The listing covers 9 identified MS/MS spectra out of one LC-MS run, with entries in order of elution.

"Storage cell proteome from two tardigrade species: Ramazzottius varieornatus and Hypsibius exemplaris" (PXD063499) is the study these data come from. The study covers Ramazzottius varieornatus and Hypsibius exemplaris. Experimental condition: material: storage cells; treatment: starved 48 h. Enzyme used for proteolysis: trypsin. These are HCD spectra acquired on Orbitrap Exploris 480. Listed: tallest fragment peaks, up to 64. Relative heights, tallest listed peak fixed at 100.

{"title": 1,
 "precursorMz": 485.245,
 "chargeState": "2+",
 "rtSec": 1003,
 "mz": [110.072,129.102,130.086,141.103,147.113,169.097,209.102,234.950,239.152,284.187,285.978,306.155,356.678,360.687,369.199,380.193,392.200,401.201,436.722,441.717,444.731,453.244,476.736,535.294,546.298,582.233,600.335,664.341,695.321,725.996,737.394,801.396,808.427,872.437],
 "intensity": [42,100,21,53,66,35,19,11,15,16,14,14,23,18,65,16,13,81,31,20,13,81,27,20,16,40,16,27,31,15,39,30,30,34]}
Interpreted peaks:
ion	m/z
y1 +K	147.113
y4 +M(+15.99)LQ	535.294
y5 +E	664.341
y6 +H	801.396
y6^2	401.201
y7 +A	872.437
y7^2	436.722
b2 +PA	169.097
b3 +H	306.155
b5 +EM(+15.99)	582.233
b6 +L	695.321
y1-H2O	129.102
y1-NH3	130.086
y5-CH4SO	600.335
y6-CH4SO	737.394
y6-H2O^2	392.200
a2	141.103
parent-CH4SO^2	453.244
parent-NH3^2	476.736
internal AH	209.102
H immonium	110.072
Candidate: PAHEM(+15.99)LQK - confident

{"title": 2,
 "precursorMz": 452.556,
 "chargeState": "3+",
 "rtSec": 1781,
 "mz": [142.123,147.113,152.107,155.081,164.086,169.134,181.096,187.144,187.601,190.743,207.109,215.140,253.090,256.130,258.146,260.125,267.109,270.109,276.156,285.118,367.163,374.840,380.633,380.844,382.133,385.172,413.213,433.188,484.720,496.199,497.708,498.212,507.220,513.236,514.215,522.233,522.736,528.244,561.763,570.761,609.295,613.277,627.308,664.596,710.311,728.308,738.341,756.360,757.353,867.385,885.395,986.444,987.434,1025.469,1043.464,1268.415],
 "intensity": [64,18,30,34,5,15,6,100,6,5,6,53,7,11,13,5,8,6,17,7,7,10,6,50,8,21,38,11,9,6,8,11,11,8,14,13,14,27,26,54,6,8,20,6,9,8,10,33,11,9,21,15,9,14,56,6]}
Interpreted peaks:
ion	m/z
y1 +K	147.113
y2 +E	276.156
y3 +H	413.213
y3^2	207.109
y4 +D	528.244
y5 +V	627.308
y6 +E	756.360
y7 +E	885.395
y8 +T	986.444
y9 +G	1043.464
y9^2	522.233
y10^2 +P	570.761
y10^3	380.844
b2 +LT	215.140
y2-H2O	258.146
y5-H2O	609.295
y6-H2O	738.341
y7-H2O	867.385
y8-H2O^2	484.720
y9-H2O	1025.469
y9-H2O^2	513.236
y10-H2O^2	561.763
a2	187.144
internal PG	155.081
internal TPG	256.130
internal HE	267.109
internal DHE	382.133
internal PGTE	385.172
internal PGTEE	514.215
y9^2+i	522.736
Candidate: LTPGTEEVDHEK picked at isotope +1 - confident

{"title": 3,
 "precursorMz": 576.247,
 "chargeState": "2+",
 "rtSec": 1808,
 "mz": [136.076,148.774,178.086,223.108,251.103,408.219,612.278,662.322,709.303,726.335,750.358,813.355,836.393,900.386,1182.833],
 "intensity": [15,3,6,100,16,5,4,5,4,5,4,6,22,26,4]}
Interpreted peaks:
ion	m/z
y3 +NFK	408.219
y5 +GM(+15.99)	612.278
y6 +N	726.335
y7 +S	813.355
y8 +S	900.386
b2 +SY	251.103
y6-CH4SO	662.322
y6-NH3	709.303
y8-CH4SO	836.393
a2	223.108
Y immonium	136.076
Candidate: SYSSNGM(+15.99)NFK picked at isotope +1 - confident

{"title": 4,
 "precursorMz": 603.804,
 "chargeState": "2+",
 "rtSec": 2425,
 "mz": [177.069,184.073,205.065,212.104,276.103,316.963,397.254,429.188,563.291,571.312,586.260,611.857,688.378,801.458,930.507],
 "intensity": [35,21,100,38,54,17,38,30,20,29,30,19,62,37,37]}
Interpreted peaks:
ion	m/z
y3 +HLK	397.254
y5 +YQ	688.378
y6 +I	801.458
y7 +E	930.507
b2 +M(+15.99)G	205.065
b3 +A	276.103
b3-CH4SO	212.104
a2	177.069
internal YQH	429.188
Candidate: M(+15.99)GAEIYQHLK picked at isotope +1 - confident

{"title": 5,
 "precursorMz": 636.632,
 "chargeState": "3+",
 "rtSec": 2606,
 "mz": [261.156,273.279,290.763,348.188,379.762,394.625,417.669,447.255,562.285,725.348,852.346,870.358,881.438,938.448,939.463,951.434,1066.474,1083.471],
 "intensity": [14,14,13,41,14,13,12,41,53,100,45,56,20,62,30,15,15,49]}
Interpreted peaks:
ion	m/z
y2 +NK	261.156
y3 +S	348.188
y4 +V	447.255
y5 +D	562.285
y6 +Y	725.348
y8 +GV	881.438
b9	870.358
b12 +VGG	1083.471
b9-H2O	852.346
Candidate: GTAGEHSETVGGVYDVSNK picked at isotope +1 - confident

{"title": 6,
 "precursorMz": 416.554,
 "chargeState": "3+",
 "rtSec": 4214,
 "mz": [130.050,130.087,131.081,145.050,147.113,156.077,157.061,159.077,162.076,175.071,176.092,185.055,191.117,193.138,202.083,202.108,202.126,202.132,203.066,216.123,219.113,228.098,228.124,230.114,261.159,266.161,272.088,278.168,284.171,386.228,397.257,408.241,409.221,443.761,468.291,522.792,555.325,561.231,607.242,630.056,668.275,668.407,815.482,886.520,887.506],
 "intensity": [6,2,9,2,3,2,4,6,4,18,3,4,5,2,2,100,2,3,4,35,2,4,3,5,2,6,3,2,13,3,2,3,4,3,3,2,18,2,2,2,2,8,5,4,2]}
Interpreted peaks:
ion	m/z
y1 +K	147.113
y2 +H	284.171
y3 +I	397.257
y4 +A	468.291
y5 +S	555.325
y5^2	278.168
y6 +L	668.407
y7 +F	815.482
y7^2	408.241
y8 +A	886.520
y8^2	443.761
y10^2 +SA	522.792
b2 +DS	203.066
y1-NH3	130.087
y2-H2O	266.161
b2-H2O	185.055
b3-H2O	272.088
b6-H2O	561.231
a2	175.071
internal SAA	230.114
internal SAIH	409.221
Candidate: DSSAAFLSAIHK picked at isotope +1 - confident

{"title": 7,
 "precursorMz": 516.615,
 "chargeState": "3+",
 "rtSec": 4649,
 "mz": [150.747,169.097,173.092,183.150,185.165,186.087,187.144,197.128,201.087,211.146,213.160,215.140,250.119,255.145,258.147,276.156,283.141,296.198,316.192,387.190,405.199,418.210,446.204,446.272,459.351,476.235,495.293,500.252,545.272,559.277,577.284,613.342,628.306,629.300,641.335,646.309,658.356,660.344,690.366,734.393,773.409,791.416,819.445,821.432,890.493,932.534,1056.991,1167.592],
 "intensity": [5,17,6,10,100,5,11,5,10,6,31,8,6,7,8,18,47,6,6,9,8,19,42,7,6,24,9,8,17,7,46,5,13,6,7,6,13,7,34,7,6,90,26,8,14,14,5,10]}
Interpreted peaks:
ion	m/z
y2 +EK	276.156
y3 +E	405.199
y4 +A	476.235
y5 +T	577.284
y6 +L	690.366
y7 +T	791.416
y10 +NYV	1167.592
b2 +VL	213.160
b5 +PAN	495.293
b6 +Y	658.356
y2-H2O	258.147
y3-H2O	387.190
y5-H2O	559.277
y7-H2O	773.409
b6-NH3	641.335
a2	185.165
internal PA	169.097
internal TA	173.092
internal LP-CO	183.150
internal AN	186.087
internal TL-CO	187.144
internal TL-H2O	197.128
internal AE	201.087
internal LP	211.146
internal TL	215.140
internal PAN	283.141
internal PANY	446.204
internal PANYV	545.272
Candidate: VLPANYVTLTAEEK - confident

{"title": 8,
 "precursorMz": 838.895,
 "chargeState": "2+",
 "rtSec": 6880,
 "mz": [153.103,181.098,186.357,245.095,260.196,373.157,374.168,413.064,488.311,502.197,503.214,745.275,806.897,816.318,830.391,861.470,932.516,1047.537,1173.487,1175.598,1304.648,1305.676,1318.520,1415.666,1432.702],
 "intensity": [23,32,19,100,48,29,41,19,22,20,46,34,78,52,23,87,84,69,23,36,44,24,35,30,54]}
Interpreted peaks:
ion	m/z
y2 +LK	260.196
y4 +EV	488.311
y7 +PFE	861.470
y8 +A	932.516
y9 +D	1047.537
y10 +Q	1175.598
y11 +E	1304.648
y12 +Q	1432.702
b2 +PM(+15.99)	245.095
b3 +Q	373.157
b4 +E	502.197
b6 +QD	745.275
b7 +A	816.318
b11	1318.520
y12-NH3	1415.666
b2-CH4SO	181.098
parent-CH4SO^2	806.897
parent-NH3^2	830.391
internal PFEE	503.214
Candidate: PM(+15.99)QEQDAPFEEVLK - fairly confident

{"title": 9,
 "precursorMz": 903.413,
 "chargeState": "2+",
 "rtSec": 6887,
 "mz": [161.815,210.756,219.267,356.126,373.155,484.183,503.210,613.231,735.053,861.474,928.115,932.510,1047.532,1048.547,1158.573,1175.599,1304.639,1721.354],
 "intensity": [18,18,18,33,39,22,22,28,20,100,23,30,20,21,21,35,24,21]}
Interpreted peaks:
ion	m/z
y7	861.474
y8 +A	932.510
y9 +D	1047.532
y10 +Q	1175.599
y11 +E	1304.639
y10-NH3	1158.573
b3-H2O	356.126
b4-H2O	484.183
b5-H2O	613.231
internal PM(+15.99)Q	373.155
Candidate: EPM(+15.99)QEQDAPFEEVLK - fairly confident